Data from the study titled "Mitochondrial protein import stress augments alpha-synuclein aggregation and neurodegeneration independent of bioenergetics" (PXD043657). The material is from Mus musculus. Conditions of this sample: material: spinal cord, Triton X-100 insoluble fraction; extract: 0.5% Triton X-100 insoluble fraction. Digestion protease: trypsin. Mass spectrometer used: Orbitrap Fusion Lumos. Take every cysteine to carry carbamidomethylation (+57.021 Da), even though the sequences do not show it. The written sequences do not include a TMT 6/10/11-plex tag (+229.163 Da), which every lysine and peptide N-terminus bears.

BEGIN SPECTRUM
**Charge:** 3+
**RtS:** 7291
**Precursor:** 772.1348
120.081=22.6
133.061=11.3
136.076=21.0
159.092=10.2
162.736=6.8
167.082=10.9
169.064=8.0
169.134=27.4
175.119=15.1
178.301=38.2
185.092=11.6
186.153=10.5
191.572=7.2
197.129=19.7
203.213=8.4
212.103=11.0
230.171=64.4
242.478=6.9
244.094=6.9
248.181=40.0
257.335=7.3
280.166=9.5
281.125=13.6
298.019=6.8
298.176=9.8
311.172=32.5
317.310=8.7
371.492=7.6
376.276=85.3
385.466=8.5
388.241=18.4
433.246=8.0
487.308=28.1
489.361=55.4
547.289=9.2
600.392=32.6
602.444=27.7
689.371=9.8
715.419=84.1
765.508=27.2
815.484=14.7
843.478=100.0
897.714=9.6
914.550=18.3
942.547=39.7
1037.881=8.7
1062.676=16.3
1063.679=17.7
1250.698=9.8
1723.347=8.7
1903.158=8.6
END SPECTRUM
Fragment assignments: 376.276 -> y1 +K, 489.361 -> y2 +I, 602.444 -> y3 +L, 765.508 -> y4 +Y, 1062.676 -> y7 +PSL, 914.550 -> y14 2+, 388.241 -> b2 +GT, 487.308 -> b3 +V, 600.392 -> b4 +L, 715.419 -> b5 +D, 843.478 -> b6 +Q, 942.547 -> b7 +V, 815.484 -> a6, 167.082 -> internal-PS-H2O, 169.134 -> internal-VP-CO, 185.092 -> internal-PS, 197.129 -> internal-VP, 212.103 -> internal-NP, 244.094 -> internal-DQ, 280.166 -> internal-PSL-H2O, 298.176 -> internal-PSL, 311.172 -> internal-PVN, 136.076 -> Y immonium, 230.171 -> intact tag, 1063.679 -> y7 isotope
ID: GTVLDQVPVNPSLYLIK - 99%
Modified residues: only the fixed ones; Elemental formula: C102[13C]8H182N22[15N]2O29; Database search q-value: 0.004; From protein: Spindlin-1 (Spin1, Q61142); Residues: 74-90; Protein's organism: Mus musculus; Measured neutral mass: 2313.383 Da